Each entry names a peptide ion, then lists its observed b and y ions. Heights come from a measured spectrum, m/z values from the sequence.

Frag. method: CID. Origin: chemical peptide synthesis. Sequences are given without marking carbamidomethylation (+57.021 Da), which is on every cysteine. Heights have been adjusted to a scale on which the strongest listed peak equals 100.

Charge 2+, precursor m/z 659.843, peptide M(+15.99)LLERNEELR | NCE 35
261.127/5 (b2)
288.203/100 (y2)
330.181/3 (b5 2+)
374.211/13 (b3)
387.202/3 (b6 2+)
408.720/31 (y6 2+)
417.246/23 (y3)
473.241/9 (y7 2+)
503.253/8 (b4)
516.245/6 (b8 2+)
529.783/5 (y8 2+)
546.288/13 (y4)
572.787/10 (b9 2+)
586.325/12 (y9 2+)
773.397/3 (b6)
816.432/10 (y6)
902.440/18 (b7)
945.475/3 (y7)
1031.483/88 (b8)
1144.567/17 (b9)
1171.643/4 (y9)

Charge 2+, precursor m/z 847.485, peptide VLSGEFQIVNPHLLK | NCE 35
260.197/6 (y2)
300.192/1 (b3)
357.213/1 (b4)
373.281/13 (y3)
410.756/1 (y7 2+)
467.298/4 (y8 2+)
486.256/8 (b5)
510.340/15 (y4)
531.327/2 (y9 2+)
604.861/9 (y10 2+)
607.393/92 (y5)
633.324/11 (b6)
661.349/1 (b12 2+)
669.382/3 (y11 2+)
697.893/20 (y12 2+)
717.891/4 (b13 2+)
721.436/98 (y6)
741.409/70 (y13 2+)
761.383/25 (b7)
774.433/8 (b14 2+)
797.951/13 (y14 2+)
820.504/100 (y7)
874.467/36 (b8)
933.588/63 (y8)
973.535/37 (b9)
1061.647/45 (y9)
1087.578/32 (b10)
1184.631/2 (b11)
1208.715/46 (y10)
1321.690/13 (b12)
1337.758/4 (y11)
1394.779/5 (y12)
1434.774/18 (b13)
1481.811/9 (y13)
1547.858/13 (b14)

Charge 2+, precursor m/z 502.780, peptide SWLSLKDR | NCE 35
175.119/12 (y1)
274.119/70 (b2)
290.146/8 (y2)
309.682/4 (y5 2+)
366.224/52 (y6 2+)
387.203/10 (b3)
418.241/21 (y3)
459.264/15 (y7 2+)
474.235/29 (b4)
531.325/19 (y4)
587.319/2 (b5)
618.357/100 (y5)
715.414/1 (b6)
731.441/100 (y6)
830.441/19 (b7)

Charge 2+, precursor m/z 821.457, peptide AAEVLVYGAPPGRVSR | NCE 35
272.124/4 (b3)
361.219/1 (y3)
371.193/6 (b4)
420.246/1 (y8 2+)
448.757/4 (y9 2+)
484.277/15 (b5)
517.320/6 (y4)
530.288/6 (y10 2+)
574.342/2 (y5)
579.823/5 (y11 2+)
583.345/6 (b6)
636.365/6 (y12 2+)
641.351/4 (b13 2+)
671.395/6 (y6)
685.899/49 (y13 2+)
690.885/10 (b14 2+)
734.401/4 (b15 2+)
746.408/8 (b7)
750.420/9 (y14 2+)
768.448/43 (y7)
785.939/21 (y15 2+)
803.430/100 (b8)
839.485/4 (y8)
874.467/8 (b9)
896.506/15 (y9)
1059.569/20 (y10)
1125.594/3 (b12)
1158.638/10 (y11)
1271.722/3 (y12)
1281.695/3 (b13)
1370.790/1 (y13)
1380.763/4 (b14)
1467.795/11 (b15)

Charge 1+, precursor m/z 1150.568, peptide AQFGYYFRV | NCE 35
347.171/1 (b3)
404.193/9 (b4)
421.256/4 (y3)
567.256/29 (b5)
584.319/9 (y4)
730.320/24 (b6)
747.382/7 (y5)
804.404/17 (y6)
877.388/11 (b7)
951.472/25 (y7)
1033.489/100 (b8)
1079.531/5 (y8)

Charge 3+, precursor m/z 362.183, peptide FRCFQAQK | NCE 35
147.113/9 (y1)
173.608/1 (y3 2+)
232.607/3 (b3 2+)
237.637/2 (y4 2+)
275.171/5 (y2)
304.177/12 (b2)
306.142/11 (b4 2+)
311.171/8 (y5 2+)
346.208/100 (y3)
370.171/38 (b5 2+)
391.187/8 (y6 2+)
405.689/9 (b6 2+)
464.207/21 (b3)
469.237/20 (y7 2+)
474.267/23 (y4)
611.276/9 (b4)
621.336/1 (y5)
739.334/2 (b5)

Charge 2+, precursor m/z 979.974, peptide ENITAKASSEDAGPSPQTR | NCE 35
357.177/2 (b3)
404.225/1 (y3)
458.225/2 (b4)
501.278/22 (y4)
529.262/7 (b5)
588.310/1 (y5)
657.357/2 (b6)
685.363/17 (y6)
686.323/6 (b14 2+)
715.847/9 (y14 2+)
728.394/17 (b7)
742.384/47 (y7)
751.366/10 (y15 2+)
801.890/15 (y16 2+)
813.421/100 (y8)
815.426/14 (b8)
858.432/8 (y17 2+)
915.453/21 (y18 2+)
928.448/26 (y9)
1031.500/3 (b10)
1057.491/14 (y10)
1144.523/29 (y11)
1146.527/52 (b11)
1217.564/8 (b12)
1231.555/87 (y12)
1274.586/8 (b13)
1302.592/86 (y13)
1430.687/28 (y14)
1458.671/7 (b15)
1501.724/14 (y15)
1602.772/7 (y16)
1683.782/1 (b17)
1784.830/2 (b18)

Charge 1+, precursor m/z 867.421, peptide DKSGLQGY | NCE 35
244.129/2 (b2)
331.161/6 (b3)
367.161/16 (y3)
388.183/6 (b4)
480.245/8 (y4)
501.267/65 (b5)
537.267/8 (y5)
624.299/38 (y6)
629.325/100 (b6)
686.347/51 (b7)
752.394/93 (y7)

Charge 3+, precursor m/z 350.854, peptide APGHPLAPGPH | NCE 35
156.077/4 (y1)
169.097/4 (b2)
204.106/18 (y4 2+)
239.624/4 (y5 2+)
287.161/22 (b6 2+)
322.679/24 (b7 2+)
344.692/18 (y7 2+)
363.178/6 (b4)
407.204/29 (y4)
413.222/2 (y8 2+)
441.733/43 (y9 2+)
478.241/12 (y5)
490.259/100 (y10 2+)
573.314/4 (b6)
644.352/6 (b7)
688.378/6 (y7)

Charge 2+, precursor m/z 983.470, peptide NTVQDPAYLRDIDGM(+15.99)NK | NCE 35
315.166/5 (b3)
443.225/2 (b4)
465.213/34 (y4)
558.252/24 (b5)
580.240/5 (y5)
620.803/1 (y10 2+)
637.312/1 (b11 2+)
693.324/11 (y6)
704.848/100 (y12 2+)
726.342/3 (b7)
762.362/6 (y13 2+)
808.351/4 (y7)
826.391/6 (y14 2+)
853.396/2 (b15 2+)
875.925/6 (y15 2+)
889.405/4 (b8)
910.418/5 (b16 2+)
926.449/6 (y16 2+)
964.452/7 (y8)
1002.489/2 (b9)
1077.536/6 (y9)
1158.590/5 (b10)
1240.599/5 (y10)
1273.617/16 (b11)
1311.636/1 (y11)
1386.701/8 (b12)
1408.689/96 (y12)
1501.728/63 (b13)
1523.716/4 (y13)
1558.750/2 (b14)
1651.774/2 (y14)
1705.785/2 (b15)
1819.828/2 (b16)

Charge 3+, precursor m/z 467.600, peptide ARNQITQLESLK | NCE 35
147.113/1 (y1)
228.146/3 (b2)
235.627/4 (b4 2+)
260.197/3 (y2)
292.169/56 (b5 2+)
295.181/6 (y5 2+)
342.188/8 (b3)
342.693/68 (b6 2+)
347.229/10 (y3)
359.211/23 (y6 2+)
406.722/49 (b7 2+)
409.735/63 (y7 2+)
463.264/3 (b8 2+)
476.271/32 (y4)
527.786/15 (b9 2+)
571.302/13 (b10 2+)
583.331/39 (b5)
587.327/1 (y10 2+)
589.356/48 (y5)
627.844/10 (b11 2+)
684.379/10 (b6)
717.414/79 (y6)
812.437/4 (b7)
818.462/100 (y7)

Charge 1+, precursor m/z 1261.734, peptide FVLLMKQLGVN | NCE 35
473.312/2 (b4)
604.353/6 (b5)
658.388/4 (y6)
732.448/7 (b6)
789.429/5 (y7)
860.506/22 (b7)
902.513/3 (y8)
973.590/34 (b8)
1015.597/3 (y9)
1030.612/12 (b9)
1129.680/100 (b10)

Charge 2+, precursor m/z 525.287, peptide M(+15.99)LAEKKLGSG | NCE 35
163.071/3 (y2)
220.093/3 (y3)
261.127/32 (b2)
295.187/2 (y6 2+)
332.164/29 (b3)
333.177/8 (y4)
359.202/1 (b6 2+)
359.708/2 (y7 2+)
395.227/32 (y8 2+)
415.744/12 (b7 2+)
444.255/11 (b8 2+)
451.769/19 (y9 2+)
461.206/52 (b4)
487.771/28 (b9 2+)
589.367/57 (y6)
717.396/12 (b6)
718.409/57 (y7)
789.446/100 (y8)
830.480/10 (b7)
887.502/5 (b8)
902.531/4 (y9)

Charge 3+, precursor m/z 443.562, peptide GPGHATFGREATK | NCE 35
147.113/5 (y1)
155.081/5 (b2)
212.103/4 (b3)
248.160/3 (y2)
319.198/4 (y3)
331.185/3 (y6 2+)
349.162/8 (b4)
404.719/8 (y7 2+)
420.199/8 (b5)
455.243/12 (y8 2+)
490.762/49 (y9 2+)
505.744/11 (b10 2+)
521.247/1 (b6)
541.262/17 (b11 2+)
559.291/21 (y10 2+)
587.802/100 (y11 2+)
591.786/31 (b12 2+)
661.363/3 (y6)
808.431/3 (y7)
909.479/3 (y8)
980.516/1 (y9)